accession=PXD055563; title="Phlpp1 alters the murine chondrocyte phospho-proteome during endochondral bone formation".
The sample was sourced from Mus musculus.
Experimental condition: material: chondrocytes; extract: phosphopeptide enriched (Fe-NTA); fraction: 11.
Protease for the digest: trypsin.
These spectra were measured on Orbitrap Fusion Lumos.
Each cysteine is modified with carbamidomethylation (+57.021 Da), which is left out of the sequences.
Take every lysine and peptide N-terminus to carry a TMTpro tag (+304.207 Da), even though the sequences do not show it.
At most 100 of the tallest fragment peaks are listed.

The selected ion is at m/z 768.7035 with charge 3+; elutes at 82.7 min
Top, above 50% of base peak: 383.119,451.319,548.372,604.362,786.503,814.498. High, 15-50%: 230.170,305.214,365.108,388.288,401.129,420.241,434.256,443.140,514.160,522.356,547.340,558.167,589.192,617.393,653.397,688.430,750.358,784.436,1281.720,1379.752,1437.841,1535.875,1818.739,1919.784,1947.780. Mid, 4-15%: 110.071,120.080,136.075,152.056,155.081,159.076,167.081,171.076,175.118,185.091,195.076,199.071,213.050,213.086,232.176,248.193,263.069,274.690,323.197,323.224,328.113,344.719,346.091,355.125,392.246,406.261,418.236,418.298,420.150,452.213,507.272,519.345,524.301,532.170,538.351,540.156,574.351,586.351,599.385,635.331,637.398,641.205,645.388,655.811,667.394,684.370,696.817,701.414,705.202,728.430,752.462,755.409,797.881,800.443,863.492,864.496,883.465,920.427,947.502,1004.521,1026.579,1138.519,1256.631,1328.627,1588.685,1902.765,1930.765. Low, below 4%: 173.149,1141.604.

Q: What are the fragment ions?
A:
- y1, 451.32
- y2, 548.37
- y2^2, 274.69
- b1, 434.26
- b2, 547.34
- b3, 604.36
- b4, 701.41
- b5, 814.50
- b7, 1026.58
- b8, 1141.60
- b9, 1256.63
- y3-H3PO4, 617.39
- y4-H3PO4, 688.43
- y4-H3PO4^2, 344.72
- y5-H3PO4^2, 418.24
- y10-H3PO4^2, 696.82
- b3-H2O, 586.35
- a1, 406.26
- a2, 519.35
- a5, 786.50
- internal PDD, 328.11
- internal PDDD, 443.14
- internal PDDDD, 558.17
- internal PDDDDM(ox), 705.20
- whole tag, 305.21

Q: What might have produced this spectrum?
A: ELGPLPDDDDM(ox)AS(ph)PK (very high, 99%)